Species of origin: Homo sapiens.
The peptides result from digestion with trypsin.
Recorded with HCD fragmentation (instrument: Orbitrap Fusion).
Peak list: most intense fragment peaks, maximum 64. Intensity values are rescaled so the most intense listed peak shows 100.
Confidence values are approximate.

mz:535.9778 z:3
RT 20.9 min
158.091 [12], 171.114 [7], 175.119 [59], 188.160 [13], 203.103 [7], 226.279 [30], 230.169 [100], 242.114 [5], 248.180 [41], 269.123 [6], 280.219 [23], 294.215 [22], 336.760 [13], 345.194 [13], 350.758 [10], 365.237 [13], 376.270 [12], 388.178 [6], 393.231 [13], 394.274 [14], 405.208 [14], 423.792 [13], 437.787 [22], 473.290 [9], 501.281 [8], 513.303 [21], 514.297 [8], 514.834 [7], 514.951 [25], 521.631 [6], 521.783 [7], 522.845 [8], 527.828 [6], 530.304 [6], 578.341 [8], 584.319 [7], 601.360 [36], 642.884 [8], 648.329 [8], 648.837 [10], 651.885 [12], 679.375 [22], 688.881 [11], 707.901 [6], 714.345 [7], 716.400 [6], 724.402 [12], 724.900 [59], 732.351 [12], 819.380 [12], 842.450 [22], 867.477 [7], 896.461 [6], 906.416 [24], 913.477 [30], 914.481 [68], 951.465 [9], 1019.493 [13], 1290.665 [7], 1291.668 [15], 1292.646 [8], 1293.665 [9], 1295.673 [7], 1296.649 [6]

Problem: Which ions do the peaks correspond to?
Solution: 175.119 is y1 | 405.208 is y3 | 203.103 is y3++ | 732.351 is y6 | 819.380 is y7 | 906.416 is y8 | 1019.493 is y9 | 294.215 is b1++ | 350.758 is b2++ | 394.274 is b3++ | 437.787 is b4++ | 601.360 is b7++ | 651.885 is b8++ | 716.400 is b9++ | 158.091 is y1-NH3 | 388.178 is y3-NH3 | 714.345 is y6-H2O | 527.828 is b6-H2O++ | 642.884 is b8-H2O++ | 707.901 is b9-NH3++ | 530.304 is p-NH3+++ | 230.169 is cleaved tag

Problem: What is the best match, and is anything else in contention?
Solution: (tmt)-K(tmt)ISSPTETER 99%